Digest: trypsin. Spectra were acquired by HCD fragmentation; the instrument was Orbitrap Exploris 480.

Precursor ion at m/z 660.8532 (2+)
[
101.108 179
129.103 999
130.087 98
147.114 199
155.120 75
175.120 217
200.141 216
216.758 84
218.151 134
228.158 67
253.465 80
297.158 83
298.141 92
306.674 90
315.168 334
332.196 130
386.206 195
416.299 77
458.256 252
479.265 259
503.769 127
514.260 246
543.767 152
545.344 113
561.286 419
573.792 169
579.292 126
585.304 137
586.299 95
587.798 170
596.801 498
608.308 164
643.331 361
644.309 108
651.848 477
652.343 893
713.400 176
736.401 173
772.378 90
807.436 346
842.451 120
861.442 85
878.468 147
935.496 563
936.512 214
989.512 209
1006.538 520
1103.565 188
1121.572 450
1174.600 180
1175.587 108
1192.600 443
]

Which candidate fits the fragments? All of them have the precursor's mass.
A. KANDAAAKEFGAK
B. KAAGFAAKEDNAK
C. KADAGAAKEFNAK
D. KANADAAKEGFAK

C: KADAGAAKEFNAK. The number of matched b and y ions is 10 for A, 12 for B, 26 for C and 10 for D.

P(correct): 0.99
Peak identities: 147.114 (y1), 218.151 (y2), 332.196 (y3), 479.265 (y4), 608.308 (y5), 736.401 (y6), 807.436 (y7), 878.468 (y8), 935.496 (y9), 1006.538 (y10), 503.769 (y10++), 1121.572 (y11), 561.286 (y11++), 1192.600 (y12), 596.801 (y12++), 200.141 (b2), 315.168 (b3), 386.206 (b4), 514.260 (b6), 585.304 (b7), 713.400 (b8), 842.451 (b9), 989.512 (b10), 1103.565 (b11), 1174.600 (b12), 587.798 (b12++), 129.103 (y1-H2O), 130.087 (y1-NH3), 861.442 (y8-NH3), 1175.587 (y12-NH3), 297.158 (b3-H2O), 298.141 (b3-NH3), 543.767 (b11-NH3++), 579.292 (b12-NH3++), 101.108 (a1), 651.848 (parent-H2O++), 652.343 (parent-NH3++)